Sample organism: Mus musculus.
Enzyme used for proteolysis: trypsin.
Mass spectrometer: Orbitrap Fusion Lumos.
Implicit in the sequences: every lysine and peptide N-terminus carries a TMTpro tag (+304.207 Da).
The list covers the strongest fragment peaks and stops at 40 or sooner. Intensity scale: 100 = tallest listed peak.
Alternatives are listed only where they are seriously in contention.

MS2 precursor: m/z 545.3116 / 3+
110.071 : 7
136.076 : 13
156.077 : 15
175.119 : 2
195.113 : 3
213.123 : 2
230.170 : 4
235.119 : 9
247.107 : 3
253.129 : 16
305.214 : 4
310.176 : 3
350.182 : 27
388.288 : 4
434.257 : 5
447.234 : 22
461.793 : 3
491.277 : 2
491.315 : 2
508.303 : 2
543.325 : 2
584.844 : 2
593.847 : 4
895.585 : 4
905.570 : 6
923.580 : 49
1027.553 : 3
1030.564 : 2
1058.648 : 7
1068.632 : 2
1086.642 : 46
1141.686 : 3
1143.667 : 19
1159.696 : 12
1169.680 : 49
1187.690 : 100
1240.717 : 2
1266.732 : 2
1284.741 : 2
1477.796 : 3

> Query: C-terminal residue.
Histidine, H.

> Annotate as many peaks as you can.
{"110.07": "imm H", "136.08": "imm Y", "156.08": "y1+", "195.11": "int(PP)", "235.12": "y2-H2O+", "253.13": "y2+", "305.21": "whole tag", "350.18": "y3+", "434.26": "b1+", "447.23": "y4+", "491.28": "b2+", "895.59": "a3+", "905.57": "b3-H2O+", "923.58": "b3+", "1058.65": "a4+", "1068.63": "b4-H2O+", "1086.64": "b4+", "1159.70": "a5+", "1169.68": "b5-H2O+", "1187.69": "b5+", "1266.73": "b6-H2O+", "1284.74": "b6+"}

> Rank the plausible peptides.
EGKYTPPPH (confident)